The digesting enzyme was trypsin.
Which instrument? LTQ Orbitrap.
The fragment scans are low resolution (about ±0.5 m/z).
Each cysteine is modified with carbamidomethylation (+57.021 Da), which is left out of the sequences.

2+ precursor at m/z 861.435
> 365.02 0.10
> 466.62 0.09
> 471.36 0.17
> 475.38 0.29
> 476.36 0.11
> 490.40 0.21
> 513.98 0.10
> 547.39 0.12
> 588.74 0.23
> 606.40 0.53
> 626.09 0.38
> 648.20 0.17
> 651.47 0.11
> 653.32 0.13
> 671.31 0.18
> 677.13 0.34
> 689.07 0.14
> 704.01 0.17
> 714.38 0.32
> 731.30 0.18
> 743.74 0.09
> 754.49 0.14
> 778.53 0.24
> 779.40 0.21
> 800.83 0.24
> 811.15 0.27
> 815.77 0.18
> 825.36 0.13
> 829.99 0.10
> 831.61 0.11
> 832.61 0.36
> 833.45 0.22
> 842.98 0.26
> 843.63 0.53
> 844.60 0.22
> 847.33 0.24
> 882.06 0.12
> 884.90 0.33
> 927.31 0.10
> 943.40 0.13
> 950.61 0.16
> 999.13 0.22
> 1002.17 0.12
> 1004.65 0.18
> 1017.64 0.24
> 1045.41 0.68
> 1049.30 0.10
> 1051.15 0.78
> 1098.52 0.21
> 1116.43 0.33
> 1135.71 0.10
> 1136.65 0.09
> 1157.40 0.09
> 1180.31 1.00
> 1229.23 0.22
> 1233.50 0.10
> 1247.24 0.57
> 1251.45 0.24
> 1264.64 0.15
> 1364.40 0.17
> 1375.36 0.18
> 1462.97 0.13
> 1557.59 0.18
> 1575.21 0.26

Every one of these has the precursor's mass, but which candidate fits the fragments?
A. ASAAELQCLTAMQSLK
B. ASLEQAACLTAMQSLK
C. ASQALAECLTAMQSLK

C, that is, ASQALAECLTAMQSLK.

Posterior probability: 99%
Fragment annotation:
- 1180.31: y10
- 1051.15: y9
- 1045.41: b10
- 1247.24: b12
- 606.40: y5
- 626.09: y11++
- 677.13: y6
- 1116.43: b11
- 475.38: y4
- 778.53: y7
- 1251.45: y11
- 1098.52: b11-H2O
- 671.31: b7
- 1375.36: b13
- 1557.59: b15-H2O
- 471.36: b5
- 1364.40: y12
- 653.32: b7-H2O
- 476.36: y4 M+1
- 1233.50: y11-H2O
- 927.31: b9-NH3